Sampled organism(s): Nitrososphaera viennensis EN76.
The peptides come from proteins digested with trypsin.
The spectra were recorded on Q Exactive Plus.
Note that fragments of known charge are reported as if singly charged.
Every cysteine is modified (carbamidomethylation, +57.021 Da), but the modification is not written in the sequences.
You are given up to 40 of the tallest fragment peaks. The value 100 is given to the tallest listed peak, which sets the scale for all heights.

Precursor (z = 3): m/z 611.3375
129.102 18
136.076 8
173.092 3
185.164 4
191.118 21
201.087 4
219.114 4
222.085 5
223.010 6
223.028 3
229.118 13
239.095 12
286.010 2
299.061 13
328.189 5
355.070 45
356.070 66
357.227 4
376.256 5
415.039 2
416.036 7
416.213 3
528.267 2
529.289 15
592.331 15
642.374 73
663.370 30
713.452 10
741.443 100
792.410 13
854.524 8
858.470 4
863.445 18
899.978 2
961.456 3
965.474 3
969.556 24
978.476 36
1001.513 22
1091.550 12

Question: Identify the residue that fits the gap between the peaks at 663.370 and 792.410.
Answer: The interval measures 129.040 and matches glutamate (E), residue mass 129.043.

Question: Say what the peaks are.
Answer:
y3 +KTK 376.256
y5 +TD 592.331
y6 +A 663.370
y7 +E 792.410
y8 +A 863.445
y9 +D 978.476
y10 +L 1091.550
b3 +CRV 416.213
b4 +L 529.289
b5 +L 642.374
b6 +V 741.443
b7 +L 854.524
b8 +D 969.556
y1-H2O 129.102
y9-NH3 961.456
a6 713.452
internal AT 173.092
internal AE 201.087
internal LD 229.118
internal VLD 328.189

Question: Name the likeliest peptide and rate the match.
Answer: CRVLLVLDAEATDKTK
Posterior probability: 99%

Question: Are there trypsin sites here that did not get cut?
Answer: 2 in total, after R2 and K14.

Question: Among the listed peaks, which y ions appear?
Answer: y3, y5, y6, y7, y8, y9 and y10.

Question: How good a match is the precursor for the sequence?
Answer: Calculated m/z: 611.3364; error: +1.8 ppm.

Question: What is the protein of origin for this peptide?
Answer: DNA-directed RNA polymerase subunit Rpo3 (rpoD, A0A060HFP5), residues 94 to 109.